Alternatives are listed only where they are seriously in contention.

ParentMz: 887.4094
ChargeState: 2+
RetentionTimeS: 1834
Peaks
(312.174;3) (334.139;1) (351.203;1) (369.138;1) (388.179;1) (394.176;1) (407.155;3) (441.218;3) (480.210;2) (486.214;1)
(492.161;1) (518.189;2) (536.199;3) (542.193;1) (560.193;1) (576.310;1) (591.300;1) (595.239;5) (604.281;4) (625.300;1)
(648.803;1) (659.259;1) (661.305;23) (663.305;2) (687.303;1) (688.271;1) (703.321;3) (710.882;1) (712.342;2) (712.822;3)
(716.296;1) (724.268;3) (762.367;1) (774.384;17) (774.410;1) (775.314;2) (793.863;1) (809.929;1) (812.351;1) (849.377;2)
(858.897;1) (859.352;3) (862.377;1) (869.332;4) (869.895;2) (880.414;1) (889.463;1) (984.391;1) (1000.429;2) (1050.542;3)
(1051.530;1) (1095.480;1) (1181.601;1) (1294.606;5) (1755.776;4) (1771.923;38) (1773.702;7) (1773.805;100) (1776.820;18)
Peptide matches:
  STYQDEYILGYEHR	high
Modifications: none
Precursor mass error: +2.1 ppm
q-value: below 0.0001
Protein match: OAR protein (CCNA_00974, A0A0H3C6X0)
Position in protein: 713-726
Species: Caulobacter vibrioides
Neutral mass: 1772.804 Da
Fragment ions: {"y2": 312.174, "y3": 441.218, "y4": 604.281, "y5": 661.305, "y6": 774.384, "y8": 1050.542, "y10": 1294.606, "b4": 480.210, "b5": 595.239, "b6": 724.268, "b8": 1000.429, "y11-NH3 2+": 703.321, "b3-H2O": 334.139, "b7-H2O": 869.332, "b9-H2O": 1095.480, "parent": 1773.805, "int YQD": 407.155, "int YQDE": 536.199}

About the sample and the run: The sample is from Caulobacter vibrioides NA1000. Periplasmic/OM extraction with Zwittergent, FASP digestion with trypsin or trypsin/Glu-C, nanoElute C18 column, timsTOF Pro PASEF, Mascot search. Conditions of this sample: strain: NA1000; medium: PYE. Cleaved with trypsin. The instrument was timsTOF Pro.